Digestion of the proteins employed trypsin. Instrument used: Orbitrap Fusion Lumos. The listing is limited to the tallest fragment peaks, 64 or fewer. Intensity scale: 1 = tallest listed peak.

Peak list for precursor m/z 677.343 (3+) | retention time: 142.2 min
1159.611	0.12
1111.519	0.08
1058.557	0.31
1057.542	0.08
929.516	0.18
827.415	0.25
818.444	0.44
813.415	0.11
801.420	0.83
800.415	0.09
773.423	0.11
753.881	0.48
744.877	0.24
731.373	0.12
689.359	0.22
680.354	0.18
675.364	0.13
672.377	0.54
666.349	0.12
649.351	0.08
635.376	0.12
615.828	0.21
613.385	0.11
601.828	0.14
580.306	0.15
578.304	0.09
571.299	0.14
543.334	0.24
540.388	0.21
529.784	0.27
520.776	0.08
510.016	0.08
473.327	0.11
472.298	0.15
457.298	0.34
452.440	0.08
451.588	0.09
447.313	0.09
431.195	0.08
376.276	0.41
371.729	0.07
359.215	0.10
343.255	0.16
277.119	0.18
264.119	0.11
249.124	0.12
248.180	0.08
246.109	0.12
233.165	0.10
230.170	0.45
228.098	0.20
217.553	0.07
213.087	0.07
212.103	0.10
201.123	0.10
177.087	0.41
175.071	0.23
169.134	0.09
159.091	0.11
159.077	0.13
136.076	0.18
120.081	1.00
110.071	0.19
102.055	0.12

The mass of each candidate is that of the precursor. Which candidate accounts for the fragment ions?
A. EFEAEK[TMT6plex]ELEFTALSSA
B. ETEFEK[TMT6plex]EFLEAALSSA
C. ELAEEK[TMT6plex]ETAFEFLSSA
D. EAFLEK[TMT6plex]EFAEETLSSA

Final answer: C, ELAEEK[TMT6plex]ETAFEFLSSA.

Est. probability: 99%
Annotation:
102.055	a1
120.081	Imm-F
159.077	y2-H2O
177.087	y2
230.170	tag ion
246.109	y3-H2O
264.119	y3
520.776	b7-H2O^2+
529.784	b7^2+
571.299	b8-H2O^2+
580.306	b8^2+
615.828	b9^2+
680.354	b10-H2O^2+
689.359	b10^2+
744.877	b11-H2O^2+
753.881	b11^2+
827.415	b12^2+
929.516	b6
1058.557	b7
1159.611	b8